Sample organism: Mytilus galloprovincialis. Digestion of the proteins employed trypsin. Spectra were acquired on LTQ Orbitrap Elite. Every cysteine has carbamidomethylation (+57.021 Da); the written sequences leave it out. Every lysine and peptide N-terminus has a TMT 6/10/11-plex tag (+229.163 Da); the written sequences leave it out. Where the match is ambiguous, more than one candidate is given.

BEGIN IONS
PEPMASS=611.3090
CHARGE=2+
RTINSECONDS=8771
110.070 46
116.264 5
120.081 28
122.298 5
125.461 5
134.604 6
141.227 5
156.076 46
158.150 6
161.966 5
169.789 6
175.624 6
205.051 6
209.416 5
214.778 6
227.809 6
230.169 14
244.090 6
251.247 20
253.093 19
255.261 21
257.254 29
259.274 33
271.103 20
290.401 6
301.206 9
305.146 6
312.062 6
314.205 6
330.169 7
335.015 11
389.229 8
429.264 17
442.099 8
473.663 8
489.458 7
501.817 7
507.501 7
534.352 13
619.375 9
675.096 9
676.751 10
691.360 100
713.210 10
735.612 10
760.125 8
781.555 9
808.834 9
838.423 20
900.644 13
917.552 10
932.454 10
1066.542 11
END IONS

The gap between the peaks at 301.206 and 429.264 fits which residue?
The step is 128.058; glutamine (Q) has residue mass 128.059 and matches it.

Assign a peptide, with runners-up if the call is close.
AQFDFLDH
Posterior probability: 0.99

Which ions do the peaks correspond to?
110.070 (immonium H); 120.081 (immonium F); 156.076 (y1); 230.169 (tag ion); 253.093 (y2-H2O); 271.103 (y2); 301.206 (b1); 429.264 (b2); 691.360 (b4); 838.423 (b5); 1066.542 (b7)

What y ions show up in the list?
y1 and y2.

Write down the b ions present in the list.
b1, b2, b4, b5 and b7.

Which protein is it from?
Uncharacterized protein (MGAL_10B064854, A0A8B6CSW2), residues 595 to 602.

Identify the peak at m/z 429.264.
m/z 429.264 is identified as b2, representing the first 2 residues (AQ), charge 1+.